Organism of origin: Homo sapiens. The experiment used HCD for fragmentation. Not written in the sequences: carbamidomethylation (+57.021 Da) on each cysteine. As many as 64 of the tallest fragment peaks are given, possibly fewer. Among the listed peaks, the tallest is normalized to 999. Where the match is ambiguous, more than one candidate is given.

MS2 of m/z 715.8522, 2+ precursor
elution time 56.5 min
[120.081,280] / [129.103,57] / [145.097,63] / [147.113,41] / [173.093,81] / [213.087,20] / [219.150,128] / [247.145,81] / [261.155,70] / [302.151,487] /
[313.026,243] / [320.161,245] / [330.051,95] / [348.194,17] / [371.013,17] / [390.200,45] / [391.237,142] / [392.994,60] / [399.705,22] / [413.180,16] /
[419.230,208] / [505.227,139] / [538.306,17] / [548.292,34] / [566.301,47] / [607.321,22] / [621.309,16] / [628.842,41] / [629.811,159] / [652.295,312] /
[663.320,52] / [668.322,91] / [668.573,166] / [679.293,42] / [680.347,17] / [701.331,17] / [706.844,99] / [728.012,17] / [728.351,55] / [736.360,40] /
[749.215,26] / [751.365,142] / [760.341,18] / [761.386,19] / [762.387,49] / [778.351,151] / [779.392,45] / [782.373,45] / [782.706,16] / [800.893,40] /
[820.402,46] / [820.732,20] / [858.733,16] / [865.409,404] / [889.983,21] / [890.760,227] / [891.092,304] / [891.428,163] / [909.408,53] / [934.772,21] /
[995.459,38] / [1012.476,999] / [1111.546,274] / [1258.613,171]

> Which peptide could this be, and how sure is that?
ATFVFNVFDENK
P(correct): 99%

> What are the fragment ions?
immonium F = 120.081 | y1-H2O = 129.103 | a2 = 145.097 | y1 = 147.113 | b2 = 173.093 | internal FV-CO = 219.150 | internal FV = 247.145 | y2 = 261.155 | b3-H2O = 302.151 | b3 = 320.161 | internal TFV = 348.194 | y3 = 390.200 | a4 = 391.237 | b4 = 419.230 | y4 = 505.227 | a5 = 538.306 | b5-H2O = 548.292 | b5 = 566.301 | y10++ = 629.811 | y5 = 652.295 | b6-NH3 = 663.320 | b6 = 680.347 | p-H2O++ = 706.844 | y6 = 751.365 | b7-NH3 = 762.387 | y7 = 865.409 | y8-NH3 = 995.459 | y8 = 1012.476 | y9 = 1111.546 | y10 = 1258.613

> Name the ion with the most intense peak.
m/z 1012.476 corresponds to y8, i.e. the last 8 residues (FNVFDENK), charge 1+.

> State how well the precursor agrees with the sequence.
theoretical_mz=715.8512; error=+1.4 ppm.

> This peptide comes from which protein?
Neuronal calcium sensor 1 (NCS1, P62166), residues 65 to 76.